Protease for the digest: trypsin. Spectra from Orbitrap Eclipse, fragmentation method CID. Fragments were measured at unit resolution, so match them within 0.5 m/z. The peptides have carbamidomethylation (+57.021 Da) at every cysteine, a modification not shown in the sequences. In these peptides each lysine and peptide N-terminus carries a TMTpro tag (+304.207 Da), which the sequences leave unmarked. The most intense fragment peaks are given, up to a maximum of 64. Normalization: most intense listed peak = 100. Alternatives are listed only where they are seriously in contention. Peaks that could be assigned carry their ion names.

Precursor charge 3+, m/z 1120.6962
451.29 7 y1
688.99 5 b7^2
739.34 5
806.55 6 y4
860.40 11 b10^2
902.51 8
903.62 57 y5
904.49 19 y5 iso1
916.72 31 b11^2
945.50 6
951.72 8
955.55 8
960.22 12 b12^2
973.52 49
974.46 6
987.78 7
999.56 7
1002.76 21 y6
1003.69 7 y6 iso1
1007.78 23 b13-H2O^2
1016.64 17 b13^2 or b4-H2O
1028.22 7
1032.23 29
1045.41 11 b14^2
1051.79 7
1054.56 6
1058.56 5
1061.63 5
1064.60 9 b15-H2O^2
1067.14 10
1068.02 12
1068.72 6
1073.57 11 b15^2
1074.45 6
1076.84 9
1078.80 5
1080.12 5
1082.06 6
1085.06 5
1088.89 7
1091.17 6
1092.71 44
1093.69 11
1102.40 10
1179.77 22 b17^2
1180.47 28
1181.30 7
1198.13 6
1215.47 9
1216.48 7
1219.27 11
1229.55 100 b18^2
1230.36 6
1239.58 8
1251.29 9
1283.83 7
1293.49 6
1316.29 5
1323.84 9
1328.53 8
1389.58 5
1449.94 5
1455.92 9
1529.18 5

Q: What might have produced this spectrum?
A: {"IKPSTLQVENISIGGVLVPLELK": "99%"}

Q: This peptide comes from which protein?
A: CB1 cannabinoid receptor-interacting protein 1 (CNRIP1, Q96F85), residues 52 to 74.

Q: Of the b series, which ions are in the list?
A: b7, b10, b11, b12, b14, b15, b17 and b18.

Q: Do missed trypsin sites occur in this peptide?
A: None.

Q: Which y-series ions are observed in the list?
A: y1, y4, y5 and y6.